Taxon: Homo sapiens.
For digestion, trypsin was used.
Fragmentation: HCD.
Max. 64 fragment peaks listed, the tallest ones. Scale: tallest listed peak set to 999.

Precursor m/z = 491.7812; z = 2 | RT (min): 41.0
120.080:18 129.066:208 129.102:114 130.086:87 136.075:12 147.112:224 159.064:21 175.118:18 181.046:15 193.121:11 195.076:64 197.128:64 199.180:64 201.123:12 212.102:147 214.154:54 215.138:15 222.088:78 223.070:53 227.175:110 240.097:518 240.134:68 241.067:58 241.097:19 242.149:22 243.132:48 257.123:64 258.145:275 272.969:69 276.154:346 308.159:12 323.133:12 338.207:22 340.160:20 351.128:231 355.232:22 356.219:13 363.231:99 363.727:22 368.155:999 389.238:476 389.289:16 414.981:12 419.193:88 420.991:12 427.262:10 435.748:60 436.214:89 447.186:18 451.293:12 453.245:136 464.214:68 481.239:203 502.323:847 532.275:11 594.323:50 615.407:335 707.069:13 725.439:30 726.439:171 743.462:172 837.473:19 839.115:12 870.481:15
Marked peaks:
| m/z | ion |
|---|---|
| 129.102 | y(1)-H2O+ |
| 130.086 | y(1)-NH3+ |
| 147.112 | y(1)+ |
| 199.180 | int(IL-CO) |
| 212.102 | a(2)+ |
| 214.154 | int(QI-CO) |
| 215.138 | int(LE-CO) |
| 222.088 | b(2)-H2O+ |
| 223.070 | b(2)-NH3+ |
| 227.175 | int(IL) |
| 240.097 | b(2)+ |
| 242.149 | int(QI) |
| 243.132 | int(LE) |
| 257.123 | int(QQ) |
| 258.145 | y(2)-H2O+ |
| 276.154 | y(2)+ |
| 338.207 | int(LLE-H2O) |
| 340.160 | a(3)+ |
| 351.128 | b(3)-NH3+ |
| 355.232 | int(QIL) |
| 356.219 | int(LLE) |
| 363.231 | y(6)-H2O++ |
| 368.155 | b(3)+ |
| 389.238 | y(3)+ |
| 427.262 | y(7)-H2O++ |
| 453.245 | a(4)+ |
| 464.214 | b(4)-NH3+ |
| 481.239 | b(4)+ |
| 502.323 | y(4)+ |
| 594.323 | b(5)+ |
| 615.407 | y(5)+ |
| 726.439 | y(6)-NH3+ |
| 743.462 | y(6)+ |
Candidate sequences:
1) [Gln->pyro-Glu]-QQQILLEK, 0.99
Calculated mass: 981.5495 Da | Intensity explained: 85% | Backbone bonds with an ion: 6 of 7 | Species: Homo sapiens